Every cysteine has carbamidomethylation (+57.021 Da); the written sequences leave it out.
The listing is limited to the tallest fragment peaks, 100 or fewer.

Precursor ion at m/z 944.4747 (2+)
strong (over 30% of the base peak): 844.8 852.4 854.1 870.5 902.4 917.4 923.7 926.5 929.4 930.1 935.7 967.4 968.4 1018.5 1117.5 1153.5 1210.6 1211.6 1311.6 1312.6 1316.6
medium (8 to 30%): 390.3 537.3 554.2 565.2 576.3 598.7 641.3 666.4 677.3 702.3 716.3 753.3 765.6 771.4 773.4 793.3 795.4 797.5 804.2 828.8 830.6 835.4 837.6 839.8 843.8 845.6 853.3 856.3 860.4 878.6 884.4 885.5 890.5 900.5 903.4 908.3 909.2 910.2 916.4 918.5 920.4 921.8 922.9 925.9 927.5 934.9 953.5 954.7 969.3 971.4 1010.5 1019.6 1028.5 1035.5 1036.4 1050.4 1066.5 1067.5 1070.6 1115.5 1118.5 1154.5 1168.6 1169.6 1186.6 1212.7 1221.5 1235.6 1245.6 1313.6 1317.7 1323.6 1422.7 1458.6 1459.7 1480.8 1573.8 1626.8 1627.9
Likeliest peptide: IDETIAQVTGSAHVGNLY
Assignment confidence: 99%
Modifications: none; Formula: C82H130N22O29; Calculated monoisotopic mass: 1886.9374 Da; Matched intensity: 36%; Bond coverage: 12 of 17; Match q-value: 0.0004; Residues the ladder does not order: I1-D2, E3-I5, G15-L17
Matched peaks: {"y5": 565.2, "y6 +H": 702.3, "y7 +A": 773.4, "y8 +S": 860.4, "y9 +G": 917.4, "y10 +T": 1018.5, "y11 +V": 1117.5, "y12 +Q": 1245.6, "y13 +A": 1316.6, "y16^2+ +ETI": 830.6, "b7": 771.4, "b8 +V": 870.5, "b9 +T": 971.4, "b10 +G": 1028.5, "b11 +S": 1115.5, "b12 +A": 1186.6, "b13 +H": 1323.6, "b14 +V": 1422.7, "b17^2+ +GNL": 854.1, "y9-NH3": 900.5, "b5-H2O": 554.2, "b7-H2O": 753.3, "b8-H2O": 852.4, "b9-H2O": 953.5, "b10-H2O": 1010.5, "b12-H2O": 1168.6, "precursor-H2O^2+": 935.7, "b8-H2O M+1": 853.3, "y9 M+1": 918.5, "b9-H2O M+1": 954.7, "y10 M+1": 1019.6, "y11 M+1": 1118.5, "y13 M+1": 1317.7}

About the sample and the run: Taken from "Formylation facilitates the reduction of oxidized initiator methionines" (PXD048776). The specimen is from Escherichia coli. Experimental condition: method: C18 nanoLC, Orbitrap Fusion Lumos, positive mode, DDA CID. Protein cleavage by trypsin. Fragmented using CID. The fragment scans are low resolution (about ±0.5 m/z).